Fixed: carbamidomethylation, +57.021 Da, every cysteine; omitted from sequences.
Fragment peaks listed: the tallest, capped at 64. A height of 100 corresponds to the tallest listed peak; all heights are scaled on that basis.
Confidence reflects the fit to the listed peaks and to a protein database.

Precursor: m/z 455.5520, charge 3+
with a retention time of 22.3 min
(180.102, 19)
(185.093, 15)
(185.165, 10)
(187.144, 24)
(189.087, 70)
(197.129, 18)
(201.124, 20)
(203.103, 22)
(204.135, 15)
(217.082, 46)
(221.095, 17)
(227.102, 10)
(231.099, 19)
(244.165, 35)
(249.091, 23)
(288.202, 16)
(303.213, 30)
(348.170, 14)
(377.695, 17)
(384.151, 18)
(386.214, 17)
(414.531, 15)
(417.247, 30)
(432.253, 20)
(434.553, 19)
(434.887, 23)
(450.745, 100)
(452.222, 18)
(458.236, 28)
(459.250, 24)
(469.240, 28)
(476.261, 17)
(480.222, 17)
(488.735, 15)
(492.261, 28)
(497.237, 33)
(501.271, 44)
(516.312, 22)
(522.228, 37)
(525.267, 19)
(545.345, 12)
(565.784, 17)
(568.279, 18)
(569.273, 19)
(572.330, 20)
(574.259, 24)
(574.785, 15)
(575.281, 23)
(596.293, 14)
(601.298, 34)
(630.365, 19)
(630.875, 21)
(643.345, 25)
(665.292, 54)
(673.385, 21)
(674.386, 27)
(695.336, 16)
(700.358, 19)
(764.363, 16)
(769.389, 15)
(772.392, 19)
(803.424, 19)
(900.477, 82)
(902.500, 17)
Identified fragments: y2 303.213, y3 432.253, y4 545.345, y5 674.386, y6 803.424, y7 900.477, y7 2+ 450.745, y8 2+ 501.271, y9 2+ 574.785, b2 217.082, y8-H2O 2+ 492.261, y9-H2O 2+ 565.784, a2 189.087
Rank 1: SEM[+15.9949]TPEELQ[+0.9840]KR, probability 99%
PTMs: oxidation on M3 and deamidation on Q9; Calculated mass: 1363.6289 Da; Intensity explained: 32%; Backbone bonds with an ion: 8 of 10; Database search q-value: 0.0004; Protein match: Small nuclear ribonucleoprotein Sm D2 (SNRPD2, P62316); Location: 9-19; Species: Homo sapiens; Measured neutral mass: 1363.634 Da

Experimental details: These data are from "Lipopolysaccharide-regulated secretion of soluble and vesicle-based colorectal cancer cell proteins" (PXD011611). Organism: Homo sapiens. The sample: health: colorectal cancer. The peptides result from digestion with trypsin. Mass spectrometer Q Exactive, fragmentation HCD.